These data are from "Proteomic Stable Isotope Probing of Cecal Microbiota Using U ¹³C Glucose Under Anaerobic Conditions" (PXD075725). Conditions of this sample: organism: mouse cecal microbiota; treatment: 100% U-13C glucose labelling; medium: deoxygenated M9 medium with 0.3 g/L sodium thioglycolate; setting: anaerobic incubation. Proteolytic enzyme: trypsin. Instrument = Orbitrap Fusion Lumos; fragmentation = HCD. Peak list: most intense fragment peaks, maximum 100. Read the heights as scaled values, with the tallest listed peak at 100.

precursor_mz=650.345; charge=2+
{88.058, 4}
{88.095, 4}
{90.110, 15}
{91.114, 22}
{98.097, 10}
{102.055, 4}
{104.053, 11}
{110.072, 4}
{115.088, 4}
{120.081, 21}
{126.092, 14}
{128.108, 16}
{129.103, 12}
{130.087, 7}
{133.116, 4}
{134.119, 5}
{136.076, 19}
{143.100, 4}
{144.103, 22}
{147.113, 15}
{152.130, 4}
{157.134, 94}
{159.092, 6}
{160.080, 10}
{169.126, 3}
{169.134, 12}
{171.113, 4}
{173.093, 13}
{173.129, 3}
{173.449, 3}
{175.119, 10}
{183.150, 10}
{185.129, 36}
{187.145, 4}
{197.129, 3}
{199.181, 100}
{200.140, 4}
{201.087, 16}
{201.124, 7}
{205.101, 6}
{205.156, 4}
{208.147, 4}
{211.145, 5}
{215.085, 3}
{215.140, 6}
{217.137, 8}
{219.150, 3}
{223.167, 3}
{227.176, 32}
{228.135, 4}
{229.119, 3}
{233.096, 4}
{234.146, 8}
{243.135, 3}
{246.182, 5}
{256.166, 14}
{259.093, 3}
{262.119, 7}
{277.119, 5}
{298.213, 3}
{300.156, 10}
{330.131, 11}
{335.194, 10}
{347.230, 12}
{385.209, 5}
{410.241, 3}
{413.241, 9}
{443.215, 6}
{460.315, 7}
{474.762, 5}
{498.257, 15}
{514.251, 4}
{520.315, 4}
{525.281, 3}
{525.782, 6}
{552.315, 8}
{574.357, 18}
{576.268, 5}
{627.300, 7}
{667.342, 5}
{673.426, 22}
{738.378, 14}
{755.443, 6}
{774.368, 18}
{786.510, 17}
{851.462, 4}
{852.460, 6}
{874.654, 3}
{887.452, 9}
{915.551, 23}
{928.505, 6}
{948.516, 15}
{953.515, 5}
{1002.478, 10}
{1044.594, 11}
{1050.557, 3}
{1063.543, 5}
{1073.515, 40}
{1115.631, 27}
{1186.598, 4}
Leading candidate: IIADIFEYTSK, 0.99
Modified residues: none
Intensity explained: 32%
Backbone bonds with an ion: 10 of 10
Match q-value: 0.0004
Precursor neutral mass: 1298.675 Da
Peak identities:
- a2, 199.181
- y9, 1073.515
- b2, 227.176
- Imm-F, 120.081
- Imm-Y, 136.076
- y6, 774.368
- y1, 147.113
- y4, 498.257
- y1-18, 129.103
- y8, 1002.478
- int(IAD), 300.156
- y3, 335.194
- y7, 887.452
- b4, 413.241
- y2, 234.146
- y5, 627.300
- y1-17, 130.087
- y10, 1186.598
- Imm-E, 102.055
- b3, 298.213